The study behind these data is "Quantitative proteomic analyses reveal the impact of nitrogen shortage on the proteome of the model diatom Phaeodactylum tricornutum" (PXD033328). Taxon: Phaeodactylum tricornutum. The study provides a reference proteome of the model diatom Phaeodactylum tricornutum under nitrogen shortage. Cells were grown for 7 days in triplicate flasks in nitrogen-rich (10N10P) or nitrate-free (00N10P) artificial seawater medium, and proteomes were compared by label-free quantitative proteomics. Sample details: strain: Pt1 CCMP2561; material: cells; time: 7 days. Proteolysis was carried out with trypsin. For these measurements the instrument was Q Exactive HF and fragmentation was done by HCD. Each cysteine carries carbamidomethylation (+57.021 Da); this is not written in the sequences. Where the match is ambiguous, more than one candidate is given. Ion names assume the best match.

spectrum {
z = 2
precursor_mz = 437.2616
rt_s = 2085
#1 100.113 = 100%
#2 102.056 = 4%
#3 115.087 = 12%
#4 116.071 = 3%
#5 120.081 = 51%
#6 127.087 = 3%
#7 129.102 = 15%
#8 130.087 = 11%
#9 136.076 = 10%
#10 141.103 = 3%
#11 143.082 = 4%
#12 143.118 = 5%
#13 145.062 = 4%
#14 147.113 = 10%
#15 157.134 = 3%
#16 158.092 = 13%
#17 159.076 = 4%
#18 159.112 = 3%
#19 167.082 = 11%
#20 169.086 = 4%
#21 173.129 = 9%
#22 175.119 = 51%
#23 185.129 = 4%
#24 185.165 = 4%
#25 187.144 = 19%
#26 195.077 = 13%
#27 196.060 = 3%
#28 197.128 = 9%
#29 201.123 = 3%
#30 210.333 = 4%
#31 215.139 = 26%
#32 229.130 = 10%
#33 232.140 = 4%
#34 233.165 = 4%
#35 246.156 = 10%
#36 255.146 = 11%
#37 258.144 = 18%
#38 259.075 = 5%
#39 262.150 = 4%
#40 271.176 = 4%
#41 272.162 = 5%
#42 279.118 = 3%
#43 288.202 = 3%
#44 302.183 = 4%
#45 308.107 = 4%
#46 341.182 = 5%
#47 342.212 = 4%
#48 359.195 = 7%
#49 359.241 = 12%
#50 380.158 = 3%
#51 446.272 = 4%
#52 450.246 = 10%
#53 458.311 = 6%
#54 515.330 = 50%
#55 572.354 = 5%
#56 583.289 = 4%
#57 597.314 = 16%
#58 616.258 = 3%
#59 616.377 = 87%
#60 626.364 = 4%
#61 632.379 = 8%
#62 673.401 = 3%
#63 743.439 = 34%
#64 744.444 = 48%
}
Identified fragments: 175.12: y1 +R, 288.20: y2 +I, 515.33: y4 +LN, 616.38: y5 +T, 258.14: b2 +EK, 359.20: b3 +T, 158.09: y1-NH3, 271.18: y2-NH3, 341.18: b3-H2O, 102.06: a1
Peptide call: EKTLNIR
Confidence in the match: 50%
Lower-ranked matches: TVGTNILR, probability 10%